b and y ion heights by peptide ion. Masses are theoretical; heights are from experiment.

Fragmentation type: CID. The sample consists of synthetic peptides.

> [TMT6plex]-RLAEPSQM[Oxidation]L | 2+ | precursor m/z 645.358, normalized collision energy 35
506.2929 333 b7++
570.3925 333 b3
579.8105 833 b8++
591.2807 833 y5
699.4351 999 b4
1011.5784 166 b7

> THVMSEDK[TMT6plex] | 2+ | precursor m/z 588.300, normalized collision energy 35
239.1139 509 b2
338.1823 649 b3
343.1523 10 b6++
376.2757 290 y1
400.6658 10 b7++
469.2228 220 b4
491.3027 240 y2
537.7762 210 y7++
556.2548 470 b5
620.3453 240 y3
685.2974 130 b6
707.3773 569 y4
800.3243 130 b7
838.4178 999 y5
937.4862 829 y6

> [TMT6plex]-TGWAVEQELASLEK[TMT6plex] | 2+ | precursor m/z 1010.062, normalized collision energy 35
331.2179 120 b1
376.2757 519 y1
388.2393 180 b2
505.3183 410 y2
573.8320 50 y8++
574.3187 629 b3
618.4024 290 y3
645.3558 999 b4
687.8875 80 y10++
705.4344 839 y4
744.4242 829 b5
776.4716 739 y5
844.9565 150 y13++
873.4668 869 b6
889.5556 699 y6
1001.5254 330 b7
1018.5982 210 y7
1130.5680 889 b8
1146.6567 609 y8
1243.6520 609 b9
1275.6993 879 y9
1314.6891 639 b10
1374.7678 509 y10
1401.7212 210 b11
1445.8049 430 y11
1514.8052 60 b12
1631.8842 90 y12
1643.8478 300 b13
1688.9056 200 y13

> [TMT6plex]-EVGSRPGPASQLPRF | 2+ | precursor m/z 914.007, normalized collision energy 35
359.2128 87 b1
419.2401 65 y3
458.2812 87 b2
515.3027 65 b3
532.3242 65 y4
584.3196 22 b10++
602.3347 65 b4
648.3489 87 b11++
660.3828 22 y5
685.3704 43 y13++
704.8909 174 b12++
734.9046 999 y14++
747.4148 43 y6
753.4173 43 b13++
758.4358 282 b5
818.4519 43 y7
831.4679 825 b14++
855.4886 22 b6
1069.5789 521 y10
1080.6000 22 b9
1295.6906 65 b11
1408.7745 130 b12
1505.8274 22 b13

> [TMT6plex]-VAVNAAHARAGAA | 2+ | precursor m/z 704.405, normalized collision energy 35
327.1775 10 y7++
329.2386 370 b1
400.2757 480 b2
445.2518 100 y5
446.7637 140 b7++
455.2361 20 y10++
482.2823 180 b8++
499.3441 300 b3
504.7703 20 y11++
516.2889 230 y6
540.2889 50 y12++
560.3329 480 b9++
595.8514 120 b10++
613.3871 290 b4
624.3621 400 b11++
653.3478 290 y7
659.8807 470 b12++
684.4242 320 b5
724.3849 230 y8
755.4613 440 b6
795.4220 240 y9
892.5202 240 b7
909.4650 679 y10
963.5573 110 b8
1008.5333 430 y11
1079.5704 999 y12

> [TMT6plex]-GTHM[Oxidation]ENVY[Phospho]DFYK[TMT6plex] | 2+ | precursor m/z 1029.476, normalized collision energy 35
376.2757 170 y1
388.2393 40 b2
507.7474 20 b7++
525.2983 100 b3
539.3391 110 y2
672.3337 70 b4
686.4075 999 y3
801.4344 210 y4
886.3837 20 y11++
915.4192 70 b6
1014.4876 50 b7
1044.4641 90 y5
1143.5325 80 y6
1257.5172 250 b8
1372.5442 390 b9
1386.6180 20 y8
1519.6127 50 b10
1533.6534 50 y9
1670.7123 30 y10
1682.6759 70 b11
1771.7600 10 y11

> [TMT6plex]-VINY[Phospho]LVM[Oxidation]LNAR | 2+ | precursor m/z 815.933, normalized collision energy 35
246.1561 70 y2
310.6629 20 y5++
329.2386 809 b1
360.1990 260 y3
416.7391 70 y7++
442.3227 559 b2
473.2831 569 y4
538.2539 20 y8++
556.3656 579 b3
620.3185 250 y5
651.8174 40 y10++
719.3868 190 y6
799.3953 320 b4
832.4709 150 y7
912.4793 380 b5
1011.5477 999 b6
1075.5006 130 y8
1158.5831 430 b7
1189.5436 480 y9
1271.6672 190 b8
1302.6276 719 y10
1385.7101 140 b9
1456.7473 160 b10

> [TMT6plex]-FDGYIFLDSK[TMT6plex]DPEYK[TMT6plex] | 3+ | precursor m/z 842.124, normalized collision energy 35
376.2757 50 y1
377.2386 30 b1
492.2656 210 b2
539.3391 120 y2
549.2870 20 b3
619.3633 20 y6++
662.8793 490 y7++
668.3817 10 y3
712.3503 60 b4
720.3928 40 y8++
765.4344 999 y4
776.9348 30 y9++
822.9555 60 b10++
825.4344 50 b5
880.4614 859 y5
907.0110 30 y11++
972.5028 40 b6
988.5427 20 y12++
993.5167 90 b13++
1017.0534 240 y13++
1074.5669 70 y14++
1085.5869 30 b7
1200.6139 270 b8
1324.7513 10 y7
1759.9307 20 b11

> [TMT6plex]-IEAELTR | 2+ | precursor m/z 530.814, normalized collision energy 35
175.1190 360 y1
276.1666 30 y2
343.2543 200 b1
359.6901 50 y6++
389.2507 609 y3
472.2969 460 b2
518.2933 60 y4
543.3340 130 b3
589.3304 380 y5
672.3766 999 b4
718.3730 380 y6
785.4606 549 b5
886.5083 410 b6

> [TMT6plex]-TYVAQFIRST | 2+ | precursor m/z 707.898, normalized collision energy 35
331.2179 174 b1
363.1987 48 y3
376.2085 159 y6++
476.2827 111 y4
494.2812 222 b2
542.7929 32 y9++
593.3496 380 b3
604.8531 999 b8++
623.3511 111 y5
648.3691 602 b9++
664.3867 254 b4
751.4097 111 y6
792.4453 460 b5
822.4468 349 y7
921.5153 222 y8
939.5137 365 b6
1052.5978 190 b7
1084.5786 301 y9

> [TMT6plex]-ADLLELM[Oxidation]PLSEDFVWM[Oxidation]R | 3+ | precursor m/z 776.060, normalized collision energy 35
301.2073 25 b1
322.1544 74 y2
377.6889 49 y5++
416.2343 62 b2
435.2024 12 y6++
499.7237 12 y7++
508.2337 542 y3
529.3184 99 b3
543.2397 86 y8++
599.7817 25 y9++
607.3021 234 y4
642.4024 296 b4
648.3081 999 y10++
721.8258 123 y11++
771.4450 74 b5
842.8891 37 y13++
869.3975 148 y6
884.5291 271 b6
899.4312 25 y14++
955.9731 49 y15++
998.4400 173 y7
1013.4866 25 y16++
1031.5645 863 b7
1085.4720 271 y8
1198.5562 12 y9
1241.7013 62 b9
1295.6089 308 y10
1328.7333 25 b10